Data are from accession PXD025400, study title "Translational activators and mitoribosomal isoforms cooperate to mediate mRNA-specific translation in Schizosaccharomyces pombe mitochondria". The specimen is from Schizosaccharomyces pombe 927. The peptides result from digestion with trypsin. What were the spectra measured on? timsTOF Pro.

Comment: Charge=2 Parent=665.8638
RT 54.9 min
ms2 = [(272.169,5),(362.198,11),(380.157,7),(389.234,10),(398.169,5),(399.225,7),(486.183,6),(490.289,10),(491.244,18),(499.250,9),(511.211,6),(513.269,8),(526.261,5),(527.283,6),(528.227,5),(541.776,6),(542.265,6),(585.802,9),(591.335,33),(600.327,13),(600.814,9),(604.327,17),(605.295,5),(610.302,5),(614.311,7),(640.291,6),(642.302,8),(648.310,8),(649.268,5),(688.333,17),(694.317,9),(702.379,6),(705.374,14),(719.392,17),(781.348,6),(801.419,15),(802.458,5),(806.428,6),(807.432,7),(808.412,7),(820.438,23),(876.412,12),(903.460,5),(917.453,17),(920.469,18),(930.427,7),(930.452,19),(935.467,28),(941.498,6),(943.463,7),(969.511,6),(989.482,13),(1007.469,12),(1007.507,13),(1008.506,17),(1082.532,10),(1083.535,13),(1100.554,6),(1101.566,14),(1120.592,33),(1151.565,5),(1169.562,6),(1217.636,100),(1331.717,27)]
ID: LPLSNTTIEGSAK
ID confidence: 0.99
Modifications: none | Precursor error: -0.7 ppm | Share of listed intensity explained: 37% | Protein: Uncharacterized helicase C694.02 (SPAC694.02, Q9P7T8) | Protein's organism: Schizosaccharomyces pombe | Measured neutral mass: 1329.713 Da | Stretches of unproven order: G10-K13
Labelled peaks: 362.198 [y(4)]; 491.244 [y(5)]; 604.327 [y(6)]; 705.374 [y(7)]; 806.428 [y(8)]; 920.469 [y(9)]; 1007.507 [y(10)]; 1120.592 [y(11)]; 1217.636 [y(12)]; 969.511 [b(9)]; 903.460 [y(9)-NH3]; 989.482 [y(10)-H2O]; 600.327 [y(12)-H2O++]; 600.814 [y(12)-NH3++]; 513.269 [int. PLSNT]; 614.311 [int. PLSNTT]